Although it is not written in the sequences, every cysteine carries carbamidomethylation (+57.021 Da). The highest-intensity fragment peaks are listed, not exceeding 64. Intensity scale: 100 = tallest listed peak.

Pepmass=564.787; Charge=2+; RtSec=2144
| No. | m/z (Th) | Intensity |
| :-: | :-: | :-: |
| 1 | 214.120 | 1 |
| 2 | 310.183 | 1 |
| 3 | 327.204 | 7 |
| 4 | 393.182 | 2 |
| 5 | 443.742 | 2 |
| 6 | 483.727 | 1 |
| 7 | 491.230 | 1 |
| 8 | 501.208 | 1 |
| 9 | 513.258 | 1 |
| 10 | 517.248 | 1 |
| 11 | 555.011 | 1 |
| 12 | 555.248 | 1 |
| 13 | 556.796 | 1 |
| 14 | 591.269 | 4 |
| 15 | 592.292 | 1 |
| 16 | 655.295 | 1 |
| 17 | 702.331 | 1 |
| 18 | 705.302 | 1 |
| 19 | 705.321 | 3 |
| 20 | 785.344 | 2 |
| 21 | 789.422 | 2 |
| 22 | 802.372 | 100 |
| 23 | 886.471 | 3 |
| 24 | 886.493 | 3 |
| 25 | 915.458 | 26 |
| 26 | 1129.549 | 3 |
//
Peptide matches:
1. NVIPNTEGER (90%)
Mods: none; Theoretical neutral mass: 1127.5571 Da; Intensity explained: 83%; Bonds covered: 4 of 9; Specificity: one end was not made by the enzyme
Assigned peaks: y7 at 802.372 | y8 at 915.458 | b3 at 327.204 | y5 at 591.269 | y6 at 705.321 | y7-NH3 at 785.344 | b2 at 214.120

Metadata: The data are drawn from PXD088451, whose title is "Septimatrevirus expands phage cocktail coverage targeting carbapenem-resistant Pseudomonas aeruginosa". Protease used: trypsin. Instrument used: timsTOF HT.